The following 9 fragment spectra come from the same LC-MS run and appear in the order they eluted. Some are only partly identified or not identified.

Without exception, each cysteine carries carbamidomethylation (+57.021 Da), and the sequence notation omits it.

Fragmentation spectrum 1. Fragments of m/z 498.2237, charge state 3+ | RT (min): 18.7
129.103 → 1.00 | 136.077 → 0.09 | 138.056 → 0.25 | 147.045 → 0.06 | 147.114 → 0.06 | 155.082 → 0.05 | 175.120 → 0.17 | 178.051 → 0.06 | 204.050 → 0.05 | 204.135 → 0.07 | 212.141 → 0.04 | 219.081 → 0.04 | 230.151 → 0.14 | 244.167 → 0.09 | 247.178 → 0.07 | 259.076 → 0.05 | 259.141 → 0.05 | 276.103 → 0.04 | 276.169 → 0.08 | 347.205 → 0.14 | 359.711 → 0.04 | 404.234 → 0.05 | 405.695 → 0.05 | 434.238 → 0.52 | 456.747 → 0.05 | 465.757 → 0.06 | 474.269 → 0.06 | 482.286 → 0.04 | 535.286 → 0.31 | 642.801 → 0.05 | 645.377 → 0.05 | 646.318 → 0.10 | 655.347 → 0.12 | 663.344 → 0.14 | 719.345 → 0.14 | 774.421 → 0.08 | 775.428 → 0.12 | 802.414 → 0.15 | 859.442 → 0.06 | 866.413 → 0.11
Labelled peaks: no ion series assigned
Proposed sequence: unassigned

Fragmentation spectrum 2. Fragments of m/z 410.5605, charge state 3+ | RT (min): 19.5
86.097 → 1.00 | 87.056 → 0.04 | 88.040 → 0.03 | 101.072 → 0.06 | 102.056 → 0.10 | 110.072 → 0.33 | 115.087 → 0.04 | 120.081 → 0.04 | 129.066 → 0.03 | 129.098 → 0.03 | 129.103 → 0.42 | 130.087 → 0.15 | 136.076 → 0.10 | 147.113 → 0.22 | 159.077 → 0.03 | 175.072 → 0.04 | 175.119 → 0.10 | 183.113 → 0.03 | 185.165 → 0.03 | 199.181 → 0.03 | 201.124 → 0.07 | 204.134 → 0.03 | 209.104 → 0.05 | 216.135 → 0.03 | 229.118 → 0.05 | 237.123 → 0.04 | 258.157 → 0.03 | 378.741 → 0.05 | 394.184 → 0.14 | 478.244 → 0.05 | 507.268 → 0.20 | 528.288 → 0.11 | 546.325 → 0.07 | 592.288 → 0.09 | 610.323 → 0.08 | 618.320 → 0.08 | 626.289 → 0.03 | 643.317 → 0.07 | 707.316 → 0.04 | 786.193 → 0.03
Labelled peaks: {"L/I immonium": 86.097, "N immonium": 87.056, "H immonium": 110.072, "y1-H2O": 129.103, "y1-NH3": 130.087, "y1": 147.113, "b2": 209.104, "b4": 394.184, "b5": 507.268, "y5-CH4SO": 546.325, "y5": 610.323}
Proposed sequence: HAANLLTSM(+15.99)KK
Confidence: 90%

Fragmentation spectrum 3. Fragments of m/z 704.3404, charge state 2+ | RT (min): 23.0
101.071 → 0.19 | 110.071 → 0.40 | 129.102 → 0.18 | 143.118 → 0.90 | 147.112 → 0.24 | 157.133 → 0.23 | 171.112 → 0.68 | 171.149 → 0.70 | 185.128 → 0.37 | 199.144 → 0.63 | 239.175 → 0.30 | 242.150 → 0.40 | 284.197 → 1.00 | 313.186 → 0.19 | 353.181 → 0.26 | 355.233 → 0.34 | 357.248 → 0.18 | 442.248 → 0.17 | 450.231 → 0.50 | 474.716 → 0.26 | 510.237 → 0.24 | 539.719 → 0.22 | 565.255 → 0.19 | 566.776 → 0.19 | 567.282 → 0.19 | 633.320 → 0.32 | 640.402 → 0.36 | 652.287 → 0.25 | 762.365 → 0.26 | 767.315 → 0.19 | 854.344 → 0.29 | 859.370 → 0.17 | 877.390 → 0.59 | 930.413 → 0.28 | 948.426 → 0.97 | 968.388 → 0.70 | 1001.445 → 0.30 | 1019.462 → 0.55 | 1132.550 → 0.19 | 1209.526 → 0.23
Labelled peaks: no ion series assigned
Proposed sequence: no confident match

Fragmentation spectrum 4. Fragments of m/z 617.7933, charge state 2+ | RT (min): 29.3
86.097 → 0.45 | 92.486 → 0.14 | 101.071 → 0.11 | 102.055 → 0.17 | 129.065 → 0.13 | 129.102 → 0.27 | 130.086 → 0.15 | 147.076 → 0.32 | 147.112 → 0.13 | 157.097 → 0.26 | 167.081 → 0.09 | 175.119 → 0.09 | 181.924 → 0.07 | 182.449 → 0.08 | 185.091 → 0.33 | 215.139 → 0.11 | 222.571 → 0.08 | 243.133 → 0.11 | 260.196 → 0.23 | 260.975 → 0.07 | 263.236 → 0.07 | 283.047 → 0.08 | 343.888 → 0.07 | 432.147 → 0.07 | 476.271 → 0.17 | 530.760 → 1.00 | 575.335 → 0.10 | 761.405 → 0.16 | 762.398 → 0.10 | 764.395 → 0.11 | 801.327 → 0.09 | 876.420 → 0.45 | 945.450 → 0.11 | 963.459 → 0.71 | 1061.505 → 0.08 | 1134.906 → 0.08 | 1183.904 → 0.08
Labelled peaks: no ion series assigned
Proposed sequence: no reliable match

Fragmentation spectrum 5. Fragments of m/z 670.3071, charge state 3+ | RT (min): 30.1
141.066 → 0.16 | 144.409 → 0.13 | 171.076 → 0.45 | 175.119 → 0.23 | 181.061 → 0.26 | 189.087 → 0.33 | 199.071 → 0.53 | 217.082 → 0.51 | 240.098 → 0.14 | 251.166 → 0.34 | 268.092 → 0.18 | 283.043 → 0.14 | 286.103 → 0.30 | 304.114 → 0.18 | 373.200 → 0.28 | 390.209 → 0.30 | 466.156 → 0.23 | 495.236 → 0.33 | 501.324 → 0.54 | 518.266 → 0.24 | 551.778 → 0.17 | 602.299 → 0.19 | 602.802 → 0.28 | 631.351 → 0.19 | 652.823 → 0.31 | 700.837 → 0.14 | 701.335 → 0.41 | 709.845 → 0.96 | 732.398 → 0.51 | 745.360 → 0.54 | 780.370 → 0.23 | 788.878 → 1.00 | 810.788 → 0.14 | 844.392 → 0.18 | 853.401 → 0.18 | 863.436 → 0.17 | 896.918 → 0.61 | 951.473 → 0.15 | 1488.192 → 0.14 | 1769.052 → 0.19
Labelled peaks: {"y1": 175.119, "y4": 390.209, "y14-H2O²⁺": 700.837, "y14-NH3²⁺": 701.335, "y14²⁺": 709.845, "y15²⁺": 745.360, "y16-NH3²⁺": 780.370, "y16²⁺": 788.878}
Proposed sequence: NSACSAISSTSSSNHKASGR
Confidence: 90%

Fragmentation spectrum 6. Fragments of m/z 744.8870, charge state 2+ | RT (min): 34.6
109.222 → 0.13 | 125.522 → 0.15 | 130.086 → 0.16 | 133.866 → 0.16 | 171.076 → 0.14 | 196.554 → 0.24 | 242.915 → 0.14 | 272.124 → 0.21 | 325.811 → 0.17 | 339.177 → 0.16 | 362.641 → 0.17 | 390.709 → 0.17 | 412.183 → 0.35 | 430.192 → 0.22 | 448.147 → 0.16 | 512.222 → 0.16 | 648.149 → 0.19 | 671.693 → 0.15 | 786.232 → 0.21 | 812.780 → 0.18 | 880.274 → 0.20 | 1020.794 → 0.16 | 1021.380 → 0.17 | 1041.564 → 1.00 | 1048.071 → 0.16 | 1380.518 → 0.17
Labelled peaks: {"b9": 1041.564}
Proposed sequence: FSNVKSLQHLCR
Confidence: 45%

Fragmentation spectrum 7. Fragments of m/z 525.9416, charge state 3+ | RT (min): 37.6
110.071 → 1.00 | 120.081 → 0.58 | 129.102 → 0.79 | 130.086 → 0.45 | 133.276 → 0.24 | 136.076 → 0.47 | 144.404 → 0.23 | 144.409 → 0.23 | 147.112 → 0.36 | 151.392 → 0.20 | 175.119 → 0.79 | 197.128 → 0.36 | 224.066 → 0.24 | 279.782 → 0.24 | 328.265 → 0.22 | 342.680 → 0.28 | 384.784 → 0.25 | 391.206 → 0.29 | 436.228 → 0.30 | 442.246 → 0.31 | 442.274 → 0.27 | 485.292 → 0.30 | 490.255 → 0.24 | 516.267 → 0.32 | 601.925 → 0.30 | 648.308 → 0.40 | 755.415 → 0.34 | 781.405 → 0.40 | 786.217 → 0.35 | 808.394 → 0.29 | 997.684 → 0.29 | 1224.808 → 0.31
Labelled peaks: no ion series assigned
Proposed sequence: no confident match

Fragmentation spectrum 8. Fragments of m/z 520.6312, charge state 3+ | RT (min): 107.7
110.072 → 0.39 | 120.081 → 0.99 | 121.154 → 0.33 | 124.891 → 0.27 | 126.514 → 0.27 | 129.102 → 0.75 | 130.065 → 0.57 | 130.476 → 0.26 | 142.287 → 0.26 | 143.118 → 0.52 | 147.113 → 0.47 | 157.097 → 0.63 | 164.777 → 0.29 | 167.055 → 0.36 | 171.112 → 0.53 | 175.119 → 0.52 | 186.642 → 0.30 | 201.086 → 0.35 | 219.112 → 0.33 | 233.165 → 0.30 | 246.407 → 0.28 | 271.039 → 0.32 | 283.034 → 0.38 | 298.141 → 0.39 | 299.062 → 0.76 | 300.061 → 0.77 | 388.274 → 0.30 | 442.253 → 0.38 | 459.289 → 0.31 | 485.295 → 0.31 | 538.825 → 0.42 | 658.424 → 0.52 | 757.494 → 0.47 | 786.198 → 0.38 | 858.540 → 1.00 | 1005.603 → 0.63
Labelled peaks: {"F immonium": 120.081, "y1-H2O": 129.102, "y1": 147.113, "a2": 157.097, "int. PEA": 298.141, "y9²⁺": 538.825, "y5": 658.424, "y6": 757.494, "y7": 858.540, "y8": 1005.603}
Proposed sequence: SPEAVAFTVLRLEK
Confidence: 90%

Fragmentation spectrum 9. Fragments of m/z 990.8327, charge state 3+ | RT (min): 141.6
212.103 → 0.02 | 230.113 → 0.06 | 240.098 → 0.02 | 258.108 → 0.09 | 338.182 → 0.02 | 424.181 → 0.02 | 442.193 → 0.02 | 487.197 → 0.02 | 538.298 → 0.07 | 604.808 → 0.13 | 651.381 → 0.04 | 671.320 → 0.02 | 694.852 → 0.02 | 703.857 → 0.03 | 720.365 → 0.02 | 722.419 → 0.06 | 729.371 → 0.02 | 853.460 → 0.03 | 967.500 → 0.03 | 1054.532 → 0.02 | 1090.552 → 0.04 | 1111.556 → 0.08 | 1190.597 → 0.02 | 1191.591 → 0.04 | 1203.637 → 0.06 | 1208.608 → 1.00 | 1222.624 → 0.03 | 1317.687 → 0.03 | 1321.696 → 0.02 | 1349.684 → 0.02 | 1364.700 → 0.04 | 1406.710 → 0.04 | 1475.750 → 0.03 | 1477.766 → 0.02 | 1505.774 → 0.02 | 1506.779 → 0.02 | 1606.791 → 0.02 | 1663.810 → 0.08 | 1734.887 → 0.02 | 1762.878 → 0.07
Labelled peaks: no ion series assigned
Proposed sequence: unidentified

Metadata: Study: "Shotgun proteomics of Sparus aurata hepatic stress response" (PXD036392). Origin (species): Sparus aurata. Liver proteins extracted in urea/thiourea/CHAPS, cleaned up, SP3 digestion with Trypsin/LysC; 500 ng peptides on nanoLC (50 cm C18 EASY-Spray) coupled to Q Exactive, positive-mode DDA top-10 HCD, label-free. Conditions of this sample: material: liver; trial: overcrowding; time: 54 days. Protease for the digest: trypsin. Instrument: Q Exactive.